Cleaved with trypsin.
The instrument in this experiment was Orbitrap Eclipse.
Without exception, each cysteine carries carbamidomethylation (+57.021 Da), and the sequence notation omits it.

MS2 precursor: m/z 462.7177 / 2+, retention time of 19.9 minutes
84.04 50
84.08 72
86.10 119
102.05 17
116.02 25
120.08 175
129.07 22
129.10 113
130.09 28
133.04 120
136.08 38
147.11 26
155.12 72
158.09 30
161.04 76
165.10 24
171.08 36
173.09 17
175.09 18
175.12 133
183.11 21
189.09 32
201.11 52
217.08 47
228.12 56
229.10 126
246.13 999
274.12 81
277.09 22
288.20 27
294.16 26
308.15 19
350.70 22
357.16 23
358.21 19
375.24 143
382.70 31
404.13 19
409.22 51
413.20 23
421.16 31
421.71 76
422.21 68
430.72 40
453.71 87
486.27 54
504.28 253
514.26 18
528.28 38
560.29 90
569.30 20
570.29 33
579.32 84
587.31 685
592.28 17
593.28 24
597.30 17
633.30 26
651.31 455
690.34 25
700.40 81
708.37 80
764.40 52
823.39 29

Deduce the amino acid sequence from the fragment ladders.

A precursor at m/z 462.7177 with charge 2+ means a neutral mass of 923.421 Da.

y ions, from the C-terminus, starting at water plus a proton (19.018):
y1 175.12: +156.10 = R
y2 288.20: +113.08 = L/I
y3 375.24: +87.04 = S
y4 504.28: +129.04 = E
y5 651.31: +147.03 = M(+15.99)
y6 764.40: +113.09 = L/I
Remainder from the last y ion to MH+: 160.03 = C(+57.02)

b ions, from the N-terminus, starting at a proton (1.007):
b2 274.12: +273.11 = a gap, perhaps C(+57.02) + L/I, or S + W
b3 421.16: +147.04 = M(+15.99)

The spectrum matches CIM[+15.9949]ESLR, whose calculated mass is 923.420 Da. The ladders do not distinguish L from I.

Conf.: very high, 99%
Fragment annotation: 84.04 immonium E-18, 86.10 immonium L/I, 102.05 immonium E, 133.04 a1, 158.09 y1-17, 175.12 y1, 189.09 int(ES-28), 217.08 int(ES), 246.13 a2, 274.12 b2, 277.09 int(M[+15.9949]E), 288.20 y2, 350.70 y6-64^2+, 357.16 b3-64, 358.21 y3-17, 375.24 y3, 382.70 y6^2+, 421.16 b3, 430.72 p-64^2+, 453.71 p-18^2+, 486.27 y4-18, 504.28 y4, 587.31 y5-64, 633.30 y5-18, 651.31 y5, 700.40 y6-64, 764.40 y6